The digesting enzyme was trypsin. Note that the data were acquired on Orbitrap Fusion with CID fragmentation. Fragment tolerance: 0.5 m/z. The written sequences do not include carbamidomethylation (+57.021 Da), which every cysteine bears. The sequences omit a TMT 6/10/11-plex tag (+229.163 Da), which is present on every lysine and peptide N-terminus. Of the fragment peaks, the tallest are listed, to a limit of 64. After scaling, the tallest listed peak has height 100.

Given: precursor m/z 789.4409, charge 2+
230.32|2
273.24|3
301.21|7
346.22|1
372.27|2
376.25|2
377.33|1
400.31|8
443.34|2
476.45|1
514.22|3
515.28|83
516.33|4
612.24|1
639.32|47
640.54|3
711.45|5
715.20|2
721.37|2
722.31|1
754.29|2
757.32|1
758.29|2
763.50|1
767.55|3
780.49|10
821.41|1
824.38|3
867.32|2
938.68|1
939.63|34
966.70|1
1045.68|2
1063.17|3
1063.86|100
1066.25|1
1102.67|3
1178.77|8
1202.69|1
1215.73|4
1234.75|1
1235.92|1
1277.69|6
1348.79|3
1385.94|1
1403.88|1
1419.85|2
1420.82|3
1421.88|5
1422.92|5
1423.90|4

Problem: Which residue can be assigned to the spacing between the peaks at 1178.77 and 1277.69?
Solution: The step is 98.92; valine (V) has residue mass 99.07 and matches it.

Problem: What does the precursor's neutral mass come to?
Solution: 1576.867 Da, i.e. (m/z − 1.00728) × 2.

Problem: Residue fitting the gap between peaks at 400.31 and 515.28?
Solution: Difference 114.97, in line with aspartate (D) (residue mass 115.03).

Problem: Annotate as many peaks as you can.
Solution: 639.32 = y(5) | 1178.77 = y(10) | 1277.69 = y(11) +V | 301.21 = b(1) +A | 400.31 = b(2) +V | 515.28 = b(3) +D | 711.45 = b(5) +PV | 939.63 = b(7) +ID | 1102.67 = b(8) +Y | 1215.73 = b(9) +I | 273.24 = a(1) | 372.27 = a(2) | 780.49 = p-H2O²⁺ | 516.33 = b(3) 13C

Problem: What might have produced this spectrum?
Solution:
1. AVDPVIDYITSR (99%)

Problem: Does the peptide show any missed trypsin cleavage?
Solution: The peptide contains none.

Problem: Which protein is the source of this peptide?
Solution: Serine hydroxymethyltransferase (PAPYR_5925, A0ABQ8UKY6), residues 12 to 23.

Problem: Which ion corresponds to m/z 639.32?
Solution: At m/z 639.32 the ion is y(5), which denotes the last 5 residues (YITSR), charge 1+.